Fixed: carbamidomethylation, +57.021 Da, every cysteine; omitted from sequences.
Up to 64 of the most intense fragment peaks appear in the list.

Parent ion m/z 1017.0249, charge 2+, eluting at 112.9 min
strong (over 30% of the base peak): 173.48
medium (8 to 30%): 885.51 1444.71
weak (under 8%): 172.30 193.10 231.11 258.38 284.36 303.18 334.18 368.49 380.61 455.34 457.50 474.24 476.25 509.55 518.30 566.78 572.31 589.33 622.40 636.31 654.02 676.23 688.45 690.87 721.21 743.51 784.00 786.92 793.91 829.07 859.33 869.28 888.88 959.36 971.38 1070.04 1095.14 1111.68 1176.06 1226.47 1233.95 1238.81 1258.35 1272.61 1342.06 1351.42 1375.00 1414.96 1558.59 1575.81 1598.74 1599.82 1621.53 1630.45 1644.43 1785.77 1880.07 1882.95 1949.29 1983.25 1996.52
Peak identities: y2+ 303.18 | y5+ 636.31 | y13+ 1444.71 | b3+ 334.18 | b5+ 476.25 | b6+ 589.33 | y5-CH4SO+ 572.31 | y8-CH4SO+ 885.51 | a2+ 193.10
Call: GYLAALSASSYSLISM[Oxidation]VQR
ID confidence: very likely, 90%
Other contenders: none
Modified residues: oxidation on M16; Explained intensity: 14%; Protein match: Uncharacterized protein (CHLRE_06g294950v5, A0A2K3DQI2); Protein positions: 218-236; Species: Chlamydomonas reinhardtii; Neutral mass: 2032.035 Da

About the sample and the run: Taxon: Chlamydomonas reinhardtii. Conditions of this sample: material: soluble secretome of mating gametes; extract: SDS-PAGE gel slice, tryptic digest. Peptides were produced with trypsin as the protease. The instrument in this experiment was Orbitrap Fusion; ions were fragmented by HCD.